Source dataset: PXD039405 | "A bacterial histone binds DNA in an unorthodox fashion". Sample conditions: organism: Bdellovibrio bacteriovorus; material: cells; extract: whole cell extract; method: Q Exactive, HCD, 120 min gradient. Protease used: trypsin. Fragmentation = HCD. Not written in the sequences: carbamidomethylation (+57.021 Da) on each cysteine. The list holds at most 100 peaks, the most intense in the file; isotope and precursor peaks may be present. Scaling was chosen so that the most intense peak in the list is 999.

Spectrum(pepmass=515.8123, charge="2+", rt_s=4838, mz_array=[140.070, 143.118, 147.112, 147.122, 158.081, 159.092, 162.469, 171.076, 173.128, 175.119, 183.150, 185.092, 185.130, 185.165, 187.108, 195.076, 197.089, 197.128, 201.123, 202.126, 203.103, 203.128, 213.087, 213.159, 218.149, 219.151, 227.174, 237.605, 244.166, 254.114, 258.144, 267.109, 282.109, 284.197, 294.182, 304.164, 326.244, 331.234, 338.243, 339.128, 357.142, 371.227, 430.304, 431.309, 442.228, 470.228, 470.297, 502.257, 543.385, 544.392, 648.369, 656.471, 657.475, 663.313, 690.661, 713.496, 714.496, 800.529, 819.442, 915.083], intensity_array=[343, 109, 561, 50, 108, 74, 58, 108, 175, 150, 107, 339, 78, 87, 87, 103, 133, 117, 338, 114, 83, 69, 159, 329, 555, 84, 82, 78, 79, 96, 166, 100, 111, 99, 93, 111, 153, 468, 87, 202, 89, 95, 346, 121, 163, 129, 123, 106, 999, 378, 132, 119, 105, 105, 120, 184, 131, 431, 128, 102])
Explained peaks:
m/z 147.112: y(1)+
m/z 218.149: y(2)+
m/z 331.234: y(3)+
m/z 430.304: y(4)+
m/z 543.385: y(5)+
m/z 656.471: y(6)+
m/z 713.496: y(7)+
m/z 800.529: y(8)+
m/z 201.123: y(2)-NH3+
m/z 213.087: b(2)-H2O+
m/z 357.142: b(4)-H2O+
m/z 470.228: b(5)-H2O+
m/z 203.103: a(2)+
m/z 185.130: internal-IA
m/z 185.165: internal-IV-CO
m/z 213.159: internal-IV
m/z 227.174: internal-II
m/z 258.144: internal-SGI
m/z 284.197: internal-GII
m/z 326.244: internal-IIV
m/z 371.227: internal-SGII
m/z 202.126: y(2)-NH3+ M+1
m/z 219.151: y(2)+ M+1
m/z 431.309: y(4)+ M+1
m/z 544.392: y(5)+ M+1
m/z 714.496: y(7)+ M+1
Call: ETSGIIVIAK, 99%
Mods: none | Theoretical neutral mass: 1029.6070 Da | Matched intensity: 60% | Bonds covered: 8 of 9 | Order taken from the database: E1-T2